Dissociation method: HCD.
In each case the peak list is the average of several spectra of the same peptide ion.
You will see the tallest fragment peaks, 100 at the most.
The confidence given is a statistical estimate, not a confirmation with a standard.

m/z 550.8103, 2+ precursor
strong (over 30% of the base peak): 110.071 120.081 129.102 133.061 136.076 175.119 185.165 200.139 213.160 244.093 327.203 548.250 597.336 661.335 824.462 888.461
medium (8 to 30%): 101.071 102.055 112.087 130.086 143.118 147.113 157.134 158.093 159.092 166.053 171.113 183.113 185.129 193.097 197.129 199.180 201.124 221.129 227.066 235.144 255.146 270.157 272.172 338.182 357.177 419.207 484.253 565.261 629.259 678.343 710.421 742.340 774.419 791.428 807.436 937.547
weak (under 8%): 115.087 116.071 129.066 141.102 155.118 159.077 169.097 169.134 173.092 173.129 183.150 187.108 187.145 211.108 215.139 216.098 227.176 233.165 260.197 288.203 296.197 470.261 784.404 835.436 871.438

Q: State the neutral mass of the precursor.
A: Multiplying (m/z − 1.00728) by 2 gives a neutral mass of 1099.606 Da.

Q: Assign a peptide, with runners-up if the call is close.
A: VLNLLEM(ox)PR
Probability: 0.99
Lower-ranked matches: none

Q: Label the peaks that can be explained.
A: 102.055 = imm(E); 112.087 = imm(R-NH3); 158.093 = y1-NH3+; 175.119 = y1+; 185.165 = a2+; 213.160 = b2+; 255.146 = y2-NH3+; 272.172 = y2+; 327.203 = b3+; 419.207 = y3+; 470.261 = int(NLLE); 484.253 = y4-CH4SO+; 548.250 = y4+; 597.336 = y5-CH4SO+; 661.335 = y5+; 710.421 = y6-CH4SO+; 774.419 = y6+; 824.462 = y7-CH4SO+; 871.438 = y7-NH3+; 888.461 = y7+; 937.547 = y8-CH4SO+

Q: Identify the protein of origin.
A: Arginine transport ATP-binding protein ArtP (artP, P0AAF6), residues 47 to 55.